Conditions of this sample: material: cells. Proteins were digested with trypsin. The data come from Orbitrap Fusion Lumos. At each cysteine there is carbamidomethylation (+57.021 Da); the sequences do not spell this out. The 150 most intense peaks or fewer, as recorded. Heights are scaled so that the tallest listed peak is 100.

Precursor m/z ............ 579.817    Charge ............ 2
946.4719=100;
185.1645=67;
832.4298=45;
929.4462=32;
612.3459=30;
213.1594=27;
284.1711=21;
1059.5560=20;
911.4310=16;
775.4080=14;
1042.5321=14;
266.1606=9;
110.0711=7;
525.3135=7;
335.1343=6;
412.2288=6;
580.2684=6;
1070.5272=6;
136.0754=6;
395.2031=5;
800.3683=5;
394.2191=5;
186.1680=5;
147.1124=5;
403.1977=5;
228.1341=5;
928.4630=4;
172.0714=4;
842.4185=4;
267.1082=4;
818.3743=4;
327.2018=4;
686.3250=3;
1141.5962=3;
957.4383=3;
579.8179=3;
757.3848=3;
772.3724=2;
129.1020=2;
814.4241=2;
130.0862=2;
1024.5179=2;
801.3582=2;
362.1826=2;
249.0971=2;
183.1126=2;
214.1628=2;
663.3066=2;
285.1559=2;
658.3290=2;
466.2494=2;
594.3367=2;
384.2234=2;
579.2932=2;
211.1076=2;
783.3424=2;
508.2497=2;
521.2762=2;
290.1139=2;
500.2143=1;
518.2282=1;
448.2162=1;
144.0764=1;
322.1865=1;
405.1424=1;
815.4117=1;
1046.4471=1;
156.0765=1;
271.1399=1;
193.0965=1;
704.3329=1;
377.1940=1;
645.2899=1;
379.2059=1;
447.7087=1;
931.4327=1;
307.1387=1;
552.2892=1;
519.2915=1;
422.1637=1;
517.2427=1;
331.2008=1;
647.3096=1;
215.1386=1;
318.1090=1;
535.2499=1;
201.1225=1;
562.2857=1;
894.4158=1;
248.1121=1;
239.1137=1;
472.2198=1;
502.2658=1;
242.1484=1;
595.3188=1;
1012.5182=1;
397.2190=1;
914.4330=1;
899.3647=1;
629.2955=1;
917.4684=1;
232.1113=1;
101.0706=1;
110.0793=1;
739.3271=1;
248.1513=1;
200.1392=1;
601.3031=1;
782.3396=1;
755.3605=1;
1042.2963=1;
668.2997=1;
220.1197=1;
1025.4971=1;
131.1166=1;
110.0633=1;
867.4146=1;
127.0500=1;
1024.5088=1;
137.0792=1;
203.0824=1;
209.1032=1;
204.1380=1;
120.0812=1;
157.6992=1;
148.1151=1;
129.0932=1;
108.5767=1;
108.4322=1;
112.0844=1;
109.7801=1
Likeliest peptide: VLNGYSLQHK - 0.99
Molecular formula: C52H83N15O15; Calculated monoisotopic mass: 1157.6193 Da; Backbone bonds with an ion: 9 of 9; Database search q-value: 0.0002; Precursor neutral mass: 1157.619 Da
Fragment assignments: 101.0706 -> Q immonium; 110.0711 -> H immonium; 129.1020 -> y1-H2O+; 130.0862 -> y1-NH3+; 136.0754 -> Y immonium; 137.0792 -> Y immonium 13C; 144.0764 -> internal-NG-CO; 147.1124 -> y1+; 148.1151 -> y1+ 13C; 172.0714 -> internal-NG; 183.1126 -> internal-SL-H2O; 185.1645 -> a2+; 186.1680 -> a2+ 13C; 200.1392 -> internal-LN-CO; 201.1225 -> internal-SL; 213.1594 -> b2+; 214.1628 -> b2+ 13C; 228.1341 -> internal-LN; 242.1484 -> internal-LQ; 266.1606 -> y2-H2O+; 284.1711 -> y2+; 285.1559 -> internal-LNG; 327.2018 -> b3+; 335.1343 -> internal-NGY; 379.2059 -> y6-H2O++; 384.2234 -> b4+; 394.2191 -> y3-H2O+; 395.2031 -> y3-NH3+; 412.2288 -> y3+; 422.1637 -> internal-NGYS; 448.2162 -> internal-LNGY; 521.2762 -> y9-H2O++; 525.3135 -> y4+; 579.8179 -> precursor++; 594.3367 -> y5-H2O+; 595.3188 -> y5-NH3+; 612.3459 -> y5+; 775.4080 -> y6+; 814.4241 -> y7-H2O+; 832.4298 -> y7+; 928.4630 -> y8-H2O+; 929.4462 -> y8-NH3+; 946.4719 -> y8+; 1012.5182 -> b9+; 1042.5321 -> y9-NH3+; 1059.5560 -> y9+